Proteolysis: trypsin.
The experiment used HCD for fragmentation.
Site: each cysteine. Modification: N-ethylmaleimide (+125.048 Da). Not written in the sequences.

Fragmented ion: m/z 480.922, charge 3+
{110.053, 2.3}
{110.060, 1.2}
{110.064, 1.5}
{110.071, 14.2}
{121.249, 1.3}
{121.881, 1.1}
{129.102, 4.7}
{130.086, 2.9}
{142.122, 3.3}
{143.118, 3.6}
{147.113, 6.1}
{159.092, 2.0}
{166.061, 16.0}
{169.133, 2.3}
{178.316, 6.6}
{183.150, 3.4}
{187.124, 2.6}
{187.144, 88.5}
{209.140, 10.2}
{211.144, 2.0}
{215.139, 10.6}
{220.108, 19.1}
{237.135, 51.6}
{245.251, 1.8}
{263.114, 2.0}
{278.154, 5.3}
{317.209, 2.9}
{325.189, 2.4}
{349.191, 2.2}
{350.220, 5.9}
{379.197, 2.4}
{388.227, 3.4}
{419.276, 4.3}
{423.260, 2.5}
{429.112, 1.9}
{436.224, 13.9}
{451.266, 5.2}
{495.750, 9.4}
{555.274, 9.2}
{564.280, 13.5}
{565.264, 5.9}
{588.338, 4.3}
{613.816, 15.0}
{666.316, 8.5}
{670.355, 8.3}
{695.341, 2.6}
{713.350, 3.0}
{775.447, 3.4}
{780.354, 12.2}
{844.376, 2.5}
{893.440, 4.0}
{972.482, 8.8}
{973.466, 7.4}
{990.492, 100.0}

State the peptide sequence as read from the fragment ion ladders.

The 3+ precursor ion, m/z 480.922, has neutral mass 1439.744 Da.

y fragments, read from the C-terminus, starting with one water and one proton (19.018):
y1 147.113: +128.095 = K
y2 278.154: +131.041 = M
y3 349.191: +71.037 = A
y4 436.224: +87.033 = S
y5 565.264: +129.040 = E
y6 666.316: +101.052 = T
y7 780.354: +114.038 = N
y8 893.440: +113.086 = L/I
y9 990.492: +97.052 = P
The last y ion falls 450.26 short of MH+, which corresponds to a gap (residues unknown)

Series: b; read from: N-terminus; start: a proton (1.007):
b2 215.139: +214.132 = a gap (could be L/I + T, in either order)
b4 451.266: +236.127 = a gap (could be H + V, in either order)
b? 775.447: +324.181 = a gap (residues unknown)

That gives (214.132 Da)(236.127 Da)PLNTESAMK; these steps do not settle the rest. Read L as L or I.

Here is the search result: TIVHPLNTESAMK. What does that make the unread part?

214.132 Da is TI, whose residues add up to 214.132.
236.127 Da is VH, whose residues add up to 236.127.
Its calculated mass is 1439.744 Da, and the precursor gives 1439.744.

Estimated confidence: 99%
Ion assignments: 147.113 is y1; 278.154 is y2; 349.191 is y3; 436.224 is y4; 565.264 is y5; 666.316 is y6; 780.354 is y7; 893.440 is y8; 990.492 is y9; 495.750 is y9++; 564.280 is y10++; 613.816 is y11++; 670.355 is y12++; 215.139 is b2; 451.266 is b4; 775.447 is b7; 388.227 is b7++; 129.102 is y1-H2O; 130.086 is y1-NH3; 972.482 is y9-H2O; 973.466 is y9-NH3; 555.274 is y10-H2O++; 187.144 is a2; 183.150 is int. PL-CO; 209.140 is int. VH-CO; 211.144 is int. PL; 237.135 is int. VH; 325.189 is int. PLN; 350.220 is int. IVH; 110.071 is imm(H)